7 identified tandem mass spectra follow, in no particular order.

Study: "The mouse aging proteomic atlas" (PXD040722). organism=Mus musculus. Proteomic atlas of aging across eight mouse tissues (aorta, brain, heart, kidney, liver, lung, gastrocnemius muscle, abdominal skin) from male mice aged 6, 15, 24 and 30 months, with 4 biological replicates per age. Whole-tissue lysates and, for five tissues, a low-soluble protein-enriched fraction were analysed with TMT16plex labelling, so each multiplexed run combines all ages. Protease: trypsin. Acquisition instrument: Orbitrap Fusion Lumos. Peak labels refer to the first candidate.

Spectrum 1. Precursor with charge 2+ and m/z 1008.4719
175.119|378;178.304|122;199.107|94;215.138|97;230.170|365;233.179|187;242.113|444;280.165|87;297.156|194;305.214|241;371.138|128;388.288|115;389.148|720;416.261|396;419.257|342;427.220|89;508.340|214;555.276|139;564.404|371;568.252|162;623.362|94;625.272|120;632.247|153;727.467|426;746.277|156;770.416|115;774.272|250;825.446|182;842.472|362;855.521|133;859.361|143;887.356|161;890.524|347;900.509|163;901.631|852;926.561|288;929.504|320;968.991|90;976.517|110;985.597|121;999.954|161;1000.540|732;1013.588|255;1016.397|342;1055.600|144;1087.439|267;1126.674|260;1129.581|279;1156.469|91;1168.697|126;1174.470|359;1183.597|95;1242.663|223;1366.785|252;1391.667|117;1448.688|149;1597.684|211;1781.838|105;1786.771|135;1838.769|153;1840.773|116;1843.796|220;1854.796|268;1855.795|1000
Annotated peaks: 175.119 -> y1 +R | 416.261 -> y3 +QL | 842.472 -> y7 | 929.504 -> y8 +S | 1000.540 -> y9 +A | 1129.581 -> y10 +E | 1242.663 -> y11 +L | 1391.667 -> y12 +C[+45.9877] | 1448.688 -> y13 +G | 1597.684 -> y14 +C[+45.9877] | 419.257 -> b1 +[+304.2071]-N | 568.252 -> b2 +C[+45.9877] | 625.272 -> b3 +G | 774.272 -> b4 +C[+45.9877] | 887.356 -> b5 +L | 1016.397 -> b6 +E | 1087.439 -> b7 +A | 1174.470 -> b8 +S | 825.446 -> y7-NH3 | 746.277 -> a4 | 859.361 -> a5 | 999.954 -> precursor-NH3^2+ | 427.220 -> internal PSLE | 555.276 -> internal PSLEQ | 305.214 -> intact tag
Putative peptide: [+304.2071]-NC[+45.9877]GC[+45.9877]LEASPSLEQLR
Reliability: fairly high
Species: Mus musculus

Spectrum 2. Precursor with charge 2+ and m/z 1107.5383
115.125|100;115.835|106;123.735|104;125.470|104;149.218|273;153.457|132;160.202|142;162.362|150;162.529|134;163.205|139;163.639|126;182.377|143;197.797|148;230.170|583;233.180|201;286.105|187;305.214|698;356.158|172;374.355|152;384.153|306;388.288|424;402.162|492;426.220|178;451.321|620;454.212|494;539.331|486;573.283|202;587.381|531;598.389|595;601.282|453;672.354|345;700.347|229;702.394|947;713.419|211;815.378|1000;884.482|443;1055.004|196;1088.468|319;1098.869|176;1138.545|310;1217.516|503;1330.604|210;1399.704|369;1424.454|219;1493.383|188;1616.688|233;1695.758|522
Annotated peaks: 451.321 -> y1 +K[+304.2071] | 598.389 -> y2 +F | 713.419 -> y3 +D | 884.482 -> y5 +GN | 1399.704 -> y10 | 454.212 -> b1 +[+304.2071]-C[+45.9877] | 601.282 -> b2 +F | 700.347 -> b3 +V | 815.378 -> b4 +D | 1088.468 -> b7 +GSE | 1217.516 -> b8 +E | 1330.604 -> b9 +I | 1616.688 -> b12 +GND | 426.220 -> a1 | 573.283 -> a2 | 672.354 -> a3 | 305.214 -> intact tag
Putative peptide: [+304.2071]-C[+45.9877]FVDGSEEIGNDFK[+304.2071]
Reliability: fairly high
Species: Mus musculus

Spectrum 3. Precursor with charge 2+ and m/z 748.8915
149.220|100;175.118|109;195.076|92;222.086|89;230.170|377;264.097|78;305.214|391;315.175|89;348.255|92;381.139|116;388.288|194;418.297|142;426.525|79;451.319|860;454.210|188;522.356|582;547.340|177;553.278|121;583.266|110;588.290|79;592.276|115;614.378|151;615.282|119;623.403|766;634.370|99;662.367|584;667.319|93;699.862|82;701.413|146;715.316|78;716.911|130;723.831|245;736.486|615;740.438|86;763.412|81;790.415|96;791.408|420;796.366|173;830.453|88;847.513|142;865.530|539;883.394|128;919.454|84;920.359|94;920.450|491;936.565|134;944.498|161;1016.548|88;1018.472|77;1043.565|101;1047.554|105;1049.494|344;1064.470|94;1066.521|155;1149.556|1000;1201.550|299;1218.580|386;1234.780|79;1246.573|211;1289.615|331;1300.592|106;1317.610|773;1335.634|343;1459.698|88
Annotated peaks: 451.319 -> y1 +K[+304.2071] | 614.378 -> y2 +Y | 701.413 -> y3 +S | 830.453 -> y4 +E | 944.498 -> y5 +N | 1043.565 -> y6 +V | 454.210 -> b1 +[+304.2071]-C[+45.9877] | 553.278 -> b2 +V | 667.319 -> b3 +N | 796.366 -> b4 +E | 883.394 -> b5 +S | 305.214 -> intact tag
Putative peptide: [+304.2071]-C[+45.9877]VNESYK[+304.2071]
Reliability: fairly high
Species: Mus musculus

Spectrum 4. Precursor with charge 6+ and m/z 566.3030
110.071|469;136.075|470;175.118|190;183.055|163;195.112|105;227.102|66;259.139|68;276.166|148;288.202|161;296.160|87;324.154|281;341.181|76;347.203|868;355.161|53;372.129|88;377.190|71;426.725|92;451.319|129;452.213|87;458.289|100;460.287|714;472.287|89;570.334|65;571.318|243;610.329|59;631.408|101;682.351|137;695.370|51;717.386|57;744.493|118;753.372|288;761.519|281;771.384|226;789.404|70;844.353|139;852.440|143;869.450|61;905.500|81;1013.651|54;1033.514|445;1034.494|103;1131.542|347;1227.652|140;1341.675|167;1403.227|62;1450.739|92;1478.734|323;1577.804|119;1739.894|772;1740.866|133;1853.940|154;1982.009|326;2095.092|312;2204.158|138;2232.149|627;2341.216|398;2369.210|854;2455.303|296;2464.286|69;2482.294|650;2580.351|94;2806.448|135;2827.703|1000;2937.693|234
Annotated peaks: 175.118 -> y1 +R | 276.166 -> y2 +T | 347.203 -> y3 +A | 460.287 -> y4 +L | 717.386 -> y6 +EQ | 1341.675 -> b7 | 1478.734 -> b8 +H | 1577.804 -> b9 +V | 789.404 -> b9^2+ | 1740.866 -> b10 +Y | 1853.940 -> b11 +L | 1982.009 -> b12 +Q | 2095.092 -> b13 +L | 2232.149 -> b14 +H | 2369.210 -> b15 +H | 2482.294 -> b16 +L | 1403.227 -> b19^2+ +PPE | 259.139 -> y2-NH3 | 570.334 -> y5-H2O | 571.318 -> y5-NH3 | 2464.286 -> b16-H2O | 1450.739 -> a8 | 2204.158 -> a14 | 2341.216 -> a15 | 195.112 -> internal PP | 227.102 -> internal PE | 324.154 -> internal PPE | 355.161 -> internal PEQ | 452.213 -> internal PPEQ | 110.071 -> immonium H | 136.075 -> immonium Y
Putative peptide: [+304.2071]-GC[+45.9877]GPEK[+304.2071]DHVYLQLHHLPPEQLATR
Reliability: fairly high
Species: Mus musculus

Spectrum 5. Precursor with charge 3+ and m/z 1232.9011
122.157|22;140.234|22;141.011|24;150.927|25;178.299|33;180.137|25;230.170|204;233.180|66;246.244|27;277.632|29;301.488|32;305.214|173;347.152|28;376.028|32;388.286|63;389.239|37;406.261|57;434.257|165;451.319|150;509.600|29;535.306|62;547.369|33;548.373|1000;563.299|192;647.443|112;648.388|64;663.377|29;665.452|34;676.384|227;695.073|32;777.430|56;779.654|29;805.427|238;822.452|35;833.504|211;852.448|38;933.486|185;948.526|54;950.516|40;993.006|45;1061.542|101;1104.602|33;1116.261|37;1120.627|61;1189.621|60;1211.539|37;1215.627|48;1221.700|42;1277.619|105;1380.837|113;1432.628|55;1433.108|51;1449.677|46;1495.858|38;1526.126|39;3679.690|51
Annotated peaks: 451.319 -> y1 +K[+304.2071] | 548.373 -> y2 +P | 647.443 -> y3 +V | 833.504 -> y5 +GE | 948.526 -> y6 +D | 1380.837 -> y7 +K[+304.2071] | 1495.858 -> y8 +D | 434.257 -> b1 +[+304.2071]-E | 563.299 -> b2 +E | 676.384 -> b3 +L | 805.427 -> b4 +E | 933.486 -> b5 +Q | 1061.542 -> b6 +Q | 1277.619 -> b8 +TD | 1449.677 -> b10 +GD | 1432.628 -> b10-NH3 | 406.261 -> a1 | 535.306 -> a2 | 648.388 -> a3 | 777.430 -> a4 | 305.214 -> intact tag
Putative peptide: [+304.2071]-EELEQQTDGDC[+45.9877]DEEDDDK[+304.2071]DGEVPK[+304.2071]
Reliability: fairly high
Species: Mus musculus

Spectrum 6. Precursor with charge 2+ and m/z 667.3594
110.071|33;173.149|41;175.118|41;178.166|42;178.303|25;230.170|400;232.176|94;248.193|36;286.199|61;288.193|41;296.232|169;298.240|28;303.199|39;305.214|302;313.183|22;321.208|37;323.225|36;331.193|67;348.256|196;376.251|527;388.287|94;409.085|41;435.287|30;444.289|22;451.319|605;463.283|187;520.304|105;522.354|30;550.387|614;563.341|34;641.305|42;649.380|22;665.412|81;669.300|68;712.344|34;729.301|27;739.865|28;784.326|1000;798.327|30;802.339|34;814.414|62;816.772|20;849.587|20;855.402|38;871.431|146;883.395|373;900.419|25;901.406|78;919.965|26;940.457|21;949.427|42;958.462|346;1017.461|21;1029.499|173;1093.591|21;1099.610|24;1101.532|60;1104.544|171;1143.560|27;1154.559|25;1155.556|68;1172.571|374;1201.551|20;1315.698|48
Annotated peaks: 451.319 -> y1 +K[+304.2071] | 550.387 -> y2 +V | 665.412 -> y3 +D | 814.414 -> y4 +C[+45.9877] | 871.431 -> y5 +G | 958.462 -> y6 +S | 376.251 -> b1 +[+304.2071]-A | 463.283 -> b2 +S | 520.304 -> b3 +G | 669.300 -> b4 +C[+45.9877] | 784.326 -> b5 +D | 883.395 -> b6 +V | 940.457 -> y6-H2O | 348.256 -> a1 | 435.287 -> a2 | 641.305 -> a4 | 855.402 -> a6 | 409.085 -> internal SGC[+45.9877]D | 305.214 -> intact tag
Putative peptide: [+304.2071]-ASGC[+45.9877]DVK[+304.2071]
Reliability: fairly high
Species: Mus musculus

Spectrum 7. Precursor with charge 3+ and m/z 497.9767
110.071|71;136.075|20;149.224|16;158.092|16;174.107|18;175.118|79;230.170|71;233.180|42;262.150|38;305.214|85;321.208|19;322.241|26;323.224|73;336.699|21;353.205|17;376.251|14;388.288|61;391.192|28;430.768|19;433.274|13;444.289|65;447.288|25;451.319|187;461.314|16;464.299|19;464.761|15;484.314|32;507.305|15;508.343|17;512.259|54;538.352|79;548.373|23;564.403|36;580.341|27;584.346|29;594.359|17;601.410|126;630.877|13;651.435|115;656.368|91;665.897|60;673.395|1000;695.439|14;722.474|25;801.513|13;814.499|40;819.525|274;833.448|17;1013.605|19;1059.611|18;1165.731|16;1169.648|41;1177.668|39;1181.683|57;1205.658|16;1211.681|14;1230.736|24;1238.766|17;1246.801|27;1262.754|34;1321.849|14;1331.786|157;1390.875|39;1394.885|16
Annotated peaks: 451.319 -> y1 +K(tmtpro) | 564.403 -> y2 +L | 651.435 -> y3 +S | 722.474 -> y4 +A | 819.525 -> y5 +P | 461.314 -> b1 +(tmtpro)-R | 673.395 -> b3 +PD | 464.761 -> b6^2+ +PAS | 801.513 -> y5-H2O | 507.305 -> y7-H2O^2+ | 656.368 -> b3-NH3 | 305.214 -> intact tag
Putative peptide: (tmtpro)-RPDPASLK(tmtpro)
Reliability: high
Elemental formula: C54[13C]14H116N14[15N]4O18; Species: Mus musculus